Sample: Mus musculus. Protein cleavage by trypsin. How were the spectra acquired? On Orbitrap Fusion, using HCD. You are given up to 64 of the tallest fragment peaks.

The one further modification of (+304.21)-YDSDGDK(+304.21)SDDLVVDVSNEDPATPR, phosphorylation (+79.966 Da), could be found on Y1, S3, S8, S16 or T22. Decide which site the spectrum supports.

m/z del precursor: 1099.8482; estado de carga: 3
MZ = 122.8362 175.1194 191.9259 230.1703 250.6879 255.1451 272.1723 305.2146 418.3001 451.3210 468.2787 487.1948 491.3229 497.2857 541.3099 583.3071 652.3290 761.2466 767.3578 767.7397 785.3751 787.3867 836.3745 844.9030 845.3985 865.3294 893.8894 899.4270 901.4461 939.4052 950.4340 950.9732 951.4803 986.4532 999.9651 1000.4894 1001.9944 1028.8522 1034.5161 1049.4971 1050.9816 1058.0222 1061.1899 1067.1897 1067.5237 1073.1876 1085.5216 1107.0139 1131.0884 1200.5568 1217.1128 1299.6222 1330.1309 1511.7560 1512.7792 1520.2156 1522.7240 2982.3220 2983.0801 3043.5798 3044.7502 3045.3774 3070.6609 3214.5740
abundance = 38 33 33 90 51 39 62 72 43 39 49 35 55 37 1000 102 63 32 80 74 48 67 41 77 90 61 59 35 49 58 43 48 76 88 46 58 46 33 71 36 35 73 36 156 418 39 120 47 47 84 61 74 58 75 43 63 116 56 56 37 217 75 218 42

Localized to S3: (+304.21)-YDS(+79.97)DGDK(+304.21)SDDLVVDVSNEDPATPR. The evidence from b1 at 468.2787 and b2 at 583.3071 fits S3 and not Y1. With the modification on S3 there is a fit to b4 at 865.3294, y18 2+ at 1131.0884 and y20 2+ at 1217.1128; with it on S8 there is not. Compatible with y9 at 986.4532, y10 at 1085.5216 and y11 at 1200.5568: S3. Not compatible: S16.

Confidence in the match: 0.99
Fragment ions: y1 (175.1194); y2 (272.1723); y5 (541.3099); y7 (785.3751); y8 (899.4270); y9 (986.4532); y10 (1085.5216); y11 (1200.5568); y12 (1299.6222); y14 (1511.7560); y18 2+ (1131.0884); y20 2+ (1217.1128); b1 (468.2787); b2 (583.3071); b4 (865.3294); b9 2+ (836.3745); b10 2+ (893.8894); b11 2+ (950.4340); b12 2+ (999.9651); b13 2+ (1049.4971); b14 2+ (1107.0139); y2-NH3 (255.1451); y10-H2O (1067.5237); b3-H3PO4 (652.3290); b4-H3PO4 (767.3578); b6-H3PO4 (939.4052); b9-H3PO4 2+ (787.3867); b10-H3PO4 2+ (844.9030); b11-H3PO4 2+ (901.4461); b12-H3PO4 2+ (950.9732); b14-H3PO4 2+ (1058.0222); b19-H3PO4 2+ (1330.1309); prec-H3PO4 3+ (1067.1897); cleaved tag (305.2146); b10-H3PO4 2+ isotope (845.3985); b12-H3PO4 2+ isotope (951.4803)